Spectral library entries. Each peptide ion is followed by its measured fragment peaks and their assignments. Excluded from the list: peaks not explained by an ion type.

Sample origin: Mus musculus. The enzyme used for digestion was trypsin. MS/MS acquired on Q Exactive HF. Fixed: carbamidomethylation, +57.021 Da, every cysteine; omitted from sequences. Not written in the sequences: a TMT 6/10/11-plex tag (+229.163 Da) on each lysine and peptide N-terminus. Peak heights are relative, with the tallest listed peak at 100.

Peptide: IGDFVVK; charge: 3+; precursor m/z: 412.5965
120.081 25 imm(F)
230.170 27 whole tag
315.259 6 a1
343.254 7 b1
359.249 2 y1-NH3
376.275 51 y1
400.275 5 b2
475.344 44 y2
515.302 100 b3
574.413 2 y3
634.376 12 a4
662.371 17 b4
733.444 3 a5
761.439 2 b5
Confidence: confident, 99%

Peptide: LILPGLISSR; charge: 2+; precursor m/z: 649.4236
158.093 7 y1-NH3
175.119 25 y1
230.170 100 whole tag
245.124 6 y2-NH3
268.166 34 internal LPG
315.259 41 a1
343.254 59 b1
349.183 5 y3
381.249 21 internal ILPG
428.344 8 a2
456.339 47 b2
569.422 37 b3
712.399 8 y7-NH3
723.496 20 b5
729.425 37 y7
836.582 15 b6
842.510 21 y8
955.594 15 y9
Confidence: confident, 99%

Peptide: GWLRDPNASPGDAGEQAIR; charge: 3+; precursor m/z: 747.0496
158.092 21 y1-NH3
159.092 23 imm(W)
175.119 80 y1
230.170 100 whole tag
270.108 26 internal PGD
283.140 7 internal PNA
287.192 16 b1
288.203 6 y2
341.146 7 internal PGDA
371.731 6 b4++
429.245 34 b5++
445.276 7 a2
473.270 28 b2
487.299 19 y4
527.209 6 internal PGDAGE
534.794 7 b7++
586.355 22 b3
725.429 8 b4-NH3
744.401 71 y7
840.457 25 b5-NH3
916.447 17 y9
1013.499 22 y10
Confidence: confident, 99%